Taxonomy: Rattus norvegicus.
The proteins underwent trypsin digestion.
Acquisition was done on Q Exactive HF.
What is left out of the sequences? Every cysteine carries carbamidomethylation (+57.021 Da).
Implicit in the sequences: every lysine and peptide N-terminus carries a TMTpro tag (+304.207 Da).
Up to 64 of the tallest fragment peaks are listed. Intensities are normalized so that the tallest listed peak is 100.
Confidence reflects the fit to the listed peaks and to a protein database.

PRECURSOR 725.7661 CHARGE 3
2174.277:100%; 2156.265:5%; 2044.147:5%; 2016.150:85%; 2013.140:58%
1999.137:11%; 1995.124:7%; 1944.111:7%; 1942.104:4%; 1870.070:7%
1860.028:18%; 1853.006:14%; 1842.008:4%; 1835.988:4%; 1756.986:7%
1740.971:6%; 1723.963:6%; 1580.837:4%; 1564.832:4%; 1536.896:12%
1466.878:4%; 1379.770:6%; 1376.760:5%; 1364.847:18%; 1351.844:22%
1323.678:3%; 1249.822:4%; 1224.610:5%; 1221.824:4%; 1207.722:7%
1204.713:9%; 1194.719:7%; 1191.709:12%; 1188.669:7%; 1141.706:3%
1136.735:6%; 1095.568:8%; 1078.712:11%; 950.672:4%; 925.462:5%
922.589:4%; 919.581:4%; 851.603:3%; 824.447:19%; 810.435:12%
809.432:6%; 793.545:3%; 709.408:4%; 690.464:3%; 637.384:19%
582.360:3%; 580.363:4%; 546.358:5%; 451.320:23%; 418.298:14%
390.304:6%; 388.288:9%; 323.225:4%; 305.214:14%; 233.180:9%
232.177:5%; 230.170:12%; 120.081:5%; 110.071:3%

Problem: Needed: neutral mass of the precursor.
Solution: 2174.276 Da, found by subtracting 1.00728 from the m/z and multiplying the difference by 3.

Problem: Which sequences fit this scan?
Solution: IQYDPIKEEK
Probability correct: 99%
Not ruled out: nothing close

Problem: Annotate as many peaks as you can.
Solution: cleaved tag at 305.21; a1 at 390.30; b1 at 418.30; y1 at 451.32; b2 at 546.36; y2 at 580.36; b4 at 824.45; y4 at 1141.71; y6 at 1351.84; b7 at 1466.88; y9-NH3 at 1740.97

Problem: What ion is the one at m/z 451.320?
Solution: The m/z 451.320 peak is y1, meaning the last residue (K), charge 1+.